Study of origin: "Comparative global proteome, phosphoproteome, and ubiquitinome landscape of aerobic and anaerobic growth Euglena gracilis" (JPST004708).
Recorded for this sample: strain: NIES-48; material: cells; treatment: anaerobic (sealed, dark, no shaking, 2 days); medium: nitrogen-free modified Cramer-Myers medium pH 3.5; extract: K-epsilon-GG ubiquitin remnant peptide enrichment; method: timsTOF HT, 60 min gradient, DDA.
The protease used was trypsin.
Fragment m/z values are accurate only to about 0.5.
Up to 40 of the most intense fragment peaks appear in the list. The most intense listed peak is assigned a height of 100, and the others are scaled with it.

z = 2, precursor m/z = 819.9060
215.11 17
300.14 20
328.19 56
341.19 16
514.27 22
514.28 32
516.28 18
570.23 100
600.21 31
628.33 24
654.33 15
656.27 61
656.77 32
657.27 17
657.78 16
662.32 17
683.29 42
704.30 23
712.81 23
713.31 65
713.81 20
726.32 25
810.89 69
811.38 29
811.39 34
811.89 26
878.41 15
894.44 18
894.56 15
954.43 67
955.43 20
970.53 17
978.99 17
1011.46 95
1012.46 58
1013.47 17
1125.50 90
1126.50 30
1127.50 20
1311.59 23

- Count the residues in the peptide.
  14 residues long.

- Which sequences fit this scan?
  TIIWNGPMGVFEM[Oxidation]K
Reliability: 0.99

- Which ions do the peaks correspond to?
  [(215.11, "b2"), (300.14, "a3"), (328.19, "b3"), (514.28, "b4"), (570.23, "y4"), (628.33, "b5"), (656.27, "y11^2"), (713.31, "y12^2"), (726.32, "y6"), (810.89, "prec-H2O^2"), (954.43, "y8"), (955.43, "y8+i"), (970.53, "b9"), (1011.46, "y9"), (1012.46, "y9+i"), (1125.50, "y10"), (1126.50, "y10+i"), (1311.59, "y11")]

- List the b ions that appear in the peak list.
  b2, b3, b4, b5 and b9.